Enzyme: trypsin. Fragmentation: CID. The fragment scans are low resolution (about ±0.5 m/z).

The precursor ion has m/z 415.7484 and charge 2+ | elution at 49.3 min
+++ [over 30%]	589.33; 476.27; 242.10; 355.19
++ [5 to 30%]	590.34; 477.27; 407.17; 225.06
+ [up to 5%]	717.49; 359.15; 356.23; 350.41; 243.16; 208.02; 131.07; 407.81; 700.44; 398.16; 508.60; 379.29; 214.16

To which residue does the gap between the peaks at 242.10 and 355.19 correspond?
The gap equals 113.09 and corresponds to leucine or isoleucine (L/I), which has a residue mass of 113.08.

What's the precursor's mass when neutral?
Applying (m/z − 1.00728) × 2 yields 829.482 Da.

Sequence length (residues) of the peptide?
Its length is 7 residues.

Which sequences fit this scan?
1. IQLPGFR [firm, 99%]

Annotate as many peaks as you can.
214.16: a2 | 225.06: b2-NH3 | 242.10: b2 | 355.19: b3 | 356.23: b3 isotope | 359.15: y6²⁺ | 379.29: y3 | 476.27: y4 | 477.27: y4 isotope | 589.33: y5 | 590.34: y5 isotope | 717.49: y6

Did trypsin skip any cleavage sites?
No missed sites.

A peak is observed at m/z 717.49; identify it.
The peak at m/z 717.49 belongs to y6, i.e. the last 6 residues (QLPGFR), charge 1+.

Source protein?
Trigger factor (tig, A0A1M6FL79, Butyrivibrio fibrisolvens), residues 39 to 45.

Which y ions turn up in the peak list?
y3, y4, y5 and y6.